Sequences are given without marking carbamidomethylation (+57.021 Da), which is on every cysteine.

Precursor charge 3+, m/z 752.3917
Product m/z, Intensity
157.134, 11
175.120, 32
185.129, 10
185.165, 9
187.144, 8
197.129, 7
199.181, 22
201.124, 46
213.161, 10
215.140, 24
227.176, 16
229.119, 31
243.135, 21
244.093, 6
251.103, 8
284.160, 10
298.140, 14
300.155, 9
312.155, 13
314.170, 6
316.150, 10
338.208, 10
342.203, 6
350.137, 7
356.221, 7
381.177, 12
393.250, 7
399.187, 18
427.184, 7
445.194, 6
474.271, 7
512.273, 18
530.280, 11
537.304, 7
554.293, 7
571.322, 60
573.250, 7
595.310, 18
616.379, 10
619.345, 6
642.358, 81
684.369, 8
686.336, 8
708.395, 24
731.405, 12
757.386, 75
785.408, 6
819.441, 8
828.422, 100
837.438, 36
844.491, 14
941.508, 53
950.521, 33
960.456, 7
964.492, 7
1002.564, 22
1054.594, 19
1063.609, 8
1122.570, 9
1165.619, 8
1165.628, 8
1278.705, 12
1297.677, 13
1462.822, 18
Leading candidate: DLSTLVTDIDGALLADAPALDR, probable
Formula: C97H163N25O36 | Error: -7.1 ppm | Intensity explained: 65% | Cleavages seen: 12 of 21 | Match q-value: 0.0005 | Protein match: Ureidoglycolate lyase (SRIMR7_25895, A0ABY3Z5M3) | Residues: 25-46 | Measured neutral mass: 2254.153 Da
Peaks accounted for: 157.134 (internal AL-28); 175.120 (y1); 185.129 (internal AL); 185.165 (internal LV-28); 187.144 (internal TL-28); 197.129 (internal TL-18); 199.181 (internal LL-28); 201.124 (a2); 213.161 (internal LV); 215.140 (internal TL); 227.176 (internal LL); 229.119 (b2); 244.093 (internal DGA); 298.140 (b3-18); 300.155 (internal LAD); 316.150 (b3); 399.187 (b4-18); 445.194 (internal TDID); 474.271 (y4); 512.273 (b5-18); 530.280 (b5); 554.293 (y5-17); 571.322 (y5); 642.358 (y6); 757.386 (y7); 828.422 (y8); 941.508 (y9); 1054.594 (y10); 1165.619 (y12-17); 1297.677 (y13)

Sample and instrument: Material from Streptomyces rimosus subsp. rimosus was analysed. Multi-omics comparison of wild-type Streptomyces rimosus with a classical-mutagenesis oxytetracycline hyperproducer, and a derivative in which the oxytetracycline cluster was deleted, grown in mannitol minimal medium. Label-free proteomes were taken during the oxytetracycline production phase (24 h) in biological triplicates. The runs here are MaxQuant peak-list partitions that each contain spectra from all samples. Sample details: material: cells. Proteolytic enzyme: trypsin. Spectra from Q Exactive HF. These are deconvoluted peaks, so an ion of higher charge, the precursor included, can appear at its 1+ m/z.